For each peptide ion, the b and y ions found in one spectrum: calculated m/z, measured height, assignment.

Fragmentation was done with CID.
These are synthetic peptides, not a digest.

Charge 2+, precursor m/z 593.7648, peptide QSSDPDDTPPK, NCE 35
244.17	8	y2
336.66	8	y6^2
341.22	64	y3
385.19	24	y7^2
418.16	8	b4
442.27	40	y4
529.74	8	y10^2
557.29	12	y5
672.32	8	y6
745.26	12	b7
769.37	100	y7
846.31	4	b8
884.40	4	y8
971.43	16	y9

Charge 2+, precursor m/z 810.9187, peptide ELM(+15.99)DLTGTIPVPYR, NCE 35
435.24	42	y3
534.30	1	y4
618.28	8	b5
631.36	100	y5
689.86	3	y12^2
719.33	10	b6
744.44	15	y6
776.35	2	b7
845.49	5	y7
877.40	5	b8
902.51	26	y8
990.48	24	b9
1003.56	23	y9
1116.64	2	y10
1186.60	22	b11
1231.67	2	y11
1446.72	2	b13

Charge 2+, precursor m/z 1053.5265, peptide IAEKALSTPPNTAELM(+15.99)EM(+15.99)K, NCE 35
442.27	4	b4
513.30	4	b5
570.23	2	y4
598.27	1	y10^2
612.34	2	b12^2
626.39	14	b6
683.31	5	y5
712.38	1	b14^2
713.42	8	b7
797.38	5	y14^2
812.35	5	y6
814.47	55	b8
883.39	4	y7
896.94	5	y16^2
906.96	1	b17^2
961.47	4	y17^2
980.47	1	b18^2
984.44	2	y8
996.98	2	y18^2
1008.57	1	b10
1098.48	1	y9
1195.53	6	y10
1292.59	100	y11
1294.70	8	b13
1393.63	18	y12
1423.74	5	b14
1480.67	15	y13
1536.83	2	b15
1593.75	5	y14
1664.79	4	y15
1812.90	1	b17

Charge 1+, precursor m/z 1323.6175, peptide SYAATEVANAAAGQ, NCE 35
531.25	5	y6
602.29	10	y7
623.27	1	b6
701.36	8	y8
722.34	8	b7
793.37	8	b8
830.40	6	y9
907.42	12	b9
931.45	9	y10
978.45	95	b10
1002.49	7	y11
1049.49	79	b11
1073.52	6	y12
1120.53	100	b12
1177.55	56	b13

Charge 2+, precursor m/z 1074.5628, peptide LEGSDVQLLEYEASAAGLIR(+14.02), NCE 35
415.30	2	y3
472.32	21	y4
502.21	4	b5
543.36	20	y5
597.31	2	y11^2
601.28	6	b6
614.40	20	y6
701.43	42	y7
729.34	10	b7
772.47	45	y8
774.43	2	y14^2
823.96	11	y15^2
842.43	23	b8
901.51	49	y9
953.50	6	y18^2
955.51	24	b9
1018.02	2	y19^2
1064.57	66	y10
1084.55	5	b10
1193.62	100	y11
1247.62	13	b11
1306.70	71	y12
1376.66	13	b12
1419.78	40	y13
1447.70	12	b13
1534.73	5	b14
1547.84	33	y14
1605.76	5	b15
1646.91	7	y15
1676.80	7	b16
1733.82	1	b17
1761.94	2	y16
1846.91	3	b18
1959.99	3	b19

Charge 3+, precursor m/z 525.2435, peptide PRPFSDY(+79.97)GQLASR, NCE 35
175.12	3	y1
223.64	3	y4^2
249.64	1	b4^2
254.16	10	b2
262.15	13	y2
287.67	2	y5^2
316.18	2	y6^2
333.19	59	y3
351.21	12	b3
437.69	3	y7^2
446.27	64	y4
472.19	40	b7^2
495.21	6	y8^2
498.28	13	b4
500.70	24	b8^2
538.72	6	y9^2
564.73	100	b9^2
574.33	15	y5
585.31	5	b5
612.26	4	y10^2
621.27	33	b10^2
631.35	18	y6
656.79	13	b11^2
660.78	17	y11^2
700.34	11	b6
738.84	2	y12^2
874.38	5	y7
943.37	5	b7
1000.39	7	b8
1128.45	9	b9

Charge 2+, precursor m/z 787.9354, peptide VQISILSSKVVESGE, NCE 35
228.13	2	b2
292.11	15	y3
341.22	7	b3
374.20	1	y7^2
421.16	24	y4
428.25	3	b4
461.23	2	y9^2
517.77	2	y10^2
520.22	19	y5
528.33	5	b10^2
541.33	14	b5
574.31	6	y11^2
577.86	9	b11^2
617.83	3	y12^2
619.29	20	y6
642.38	21	b12^2
654.42	29	b6
674.37	19	y13^2
685.90	24	b13^2
714.41	21	b14^2
738.40	12	y14^2
741.45	16	b7
747.39	23	y7
828.48	5	b8
834.42	26	y8
921.45	45	y9
956.58	15	b9
1034.54	48	y10
1055.65	45	b10
1147.62	8	y11
1154.71	100	b11
1234.65	13	y12
1283.76	53	b12
1347.74	17	y13
1370.79	5	b13
1427.81	2	b14

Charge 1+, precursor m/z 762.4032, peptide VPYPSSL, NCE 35
219.13	1	y2
306.17	3	y3
360.19	13	b3
403.22	100	y4
457.24	2	b4
544.28	6	b5
566.28	57	y5
631.31	13	b6
663.33	29	y6

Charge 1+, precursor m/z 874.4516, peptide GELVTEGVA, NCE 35
476.24	3	y5
500.27	2	b5
629.31	6	b6
686.34	8	b7
688.39	2	y7
785.40	100	b8